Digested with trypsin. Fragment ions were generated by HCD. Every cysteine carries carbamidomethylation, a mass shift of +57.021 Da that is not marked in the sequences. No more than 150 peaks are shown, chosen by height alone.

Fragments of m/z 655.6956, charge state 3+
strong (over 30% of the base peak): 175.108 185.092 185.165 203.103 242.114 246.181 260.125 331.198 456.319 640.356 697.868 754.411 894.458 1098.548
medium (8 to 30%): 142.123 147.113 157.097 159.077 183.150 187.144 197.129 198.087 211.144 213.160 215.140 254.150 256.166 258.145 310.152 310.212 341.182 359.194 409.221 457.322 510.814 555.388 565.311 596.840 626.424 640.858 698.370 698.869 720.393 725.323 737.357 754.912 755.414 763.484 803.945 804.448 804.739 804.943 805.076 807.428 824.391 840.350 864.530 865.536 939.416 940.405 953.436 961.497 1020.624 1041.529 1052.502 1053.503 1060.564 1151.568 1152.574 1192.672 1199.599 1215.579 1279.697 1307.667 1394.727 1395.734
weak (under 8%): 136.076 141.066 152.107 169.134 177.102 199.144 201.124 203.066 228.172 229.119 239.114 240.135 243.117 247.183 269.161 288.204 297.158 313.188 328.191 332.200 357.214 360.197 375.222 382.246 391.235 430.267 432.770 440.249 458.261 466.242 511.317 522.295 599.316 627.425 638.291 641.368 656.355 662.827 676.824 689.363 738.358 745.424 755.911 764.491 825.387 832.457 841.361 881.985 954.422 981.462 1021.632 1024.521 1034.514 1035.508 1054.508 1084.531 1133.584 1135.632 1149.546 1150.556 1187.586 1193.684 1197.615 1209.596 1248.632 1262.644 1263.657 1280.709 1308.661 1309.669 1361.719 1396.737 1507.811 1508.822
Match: TTGVVLDSGDGVTHAVPIVK (firm, 99%)
Modified residues: none; Intensity explained: 64%; Bond coverage: 15 of 19; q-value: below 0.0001; Order taken from the database: G9-D10, G11-V12, P17-I18
Peak assignments:
* 141.066 = internal-TG-H2O
* 147.113 = y1
* 157.097 = internal-GV
* 159.077 = internal-TG
* 169.134 = internal-VP-CO
* 175.108 = a2
* 183.150 = internal-PI-CO
* 185.092 = b2-H2O
* 185.165 = internal-VL-CO
* 197.129 = internal-VP
* 199.144 = internal-VV
* 201.124 = internal-VT
* 203.066 = internal-DS
* 203.103 = b2
* 211.144 = internal-PI
* 213.160 = internal-VL
* 228.172 = y2-H2O
* 229.119 = internal-LD
* 239.114 = internal-TH
* 240.135 = internal-TGV-H2O
* 242.114 = b3-H2O
* 243.117 = b3-H2O isotope
* 246.181 = y2
* 247.183 = y2 isotope
* 256.166 = internal-GVV
* 258.145 = internal-TGV
* 260.125 = b3
* 310.152 = internal-THA
* 310.212 = internal-VPI
* 331.198 = a4
* 332.200 = a4 isotope
* 341.182 = b4-H2O
* 357.214 = internal-TGVV
* 359.194 = b4
* 360.197 = b4 isotope
* 382.246 = y7(2+)
* 409.221 = internal-VTHA
* 430.267 = a5
* 432.770 = y8(2+)
* 440.249 = b5-H2O
* 456.319 = y4
* 457.322 = y4 isotope
* 458.261 = b5
* 510.814 = y10(2+)
* 511.317 = y10(2+) isotope
* 555.388 = y5
* 596.840 = y12(2+)
* 626.424 = y6
* 627.425 = y6 isotope
* 640.356 = y13(2+)
* 640.858 = y13(2+) isotope
* 697.868 = y14(2+)
* 698.370 = y14(2+) isotope
* 698.869 = y14(2+) 2nd isotope
* 754.411 = y15(2+)
* 754.912 = y15(2+) isotope
* 755.414 = y15(2+) 2nd isotope
* 755.911 = y15(2+) 3rd isotope
* 763.484 = y7
* 764.491 = y7 isotope
* 803.945 = y16(2+)
* 804.448 = y16(2+) isotope
* 804.943 = y16(2+) 2nd isotope
* 864.530 = y8
* 865.536 = y8 isotope
* 881.985 = y18(2+)
* 1020.624 = y10
* 1021.632 = y10 isotope
* 1192.672 = y12
* 1193.684 = y12 isotope
* 1279.697 = y13
* 1280.709 = y13 isotope
* 1394.727 = y14
* 1395.734 = y14 isotope
* 1396.737 = y14 2nd isotope
* 1507.811 = y15
* 1508.822 = y15 isotope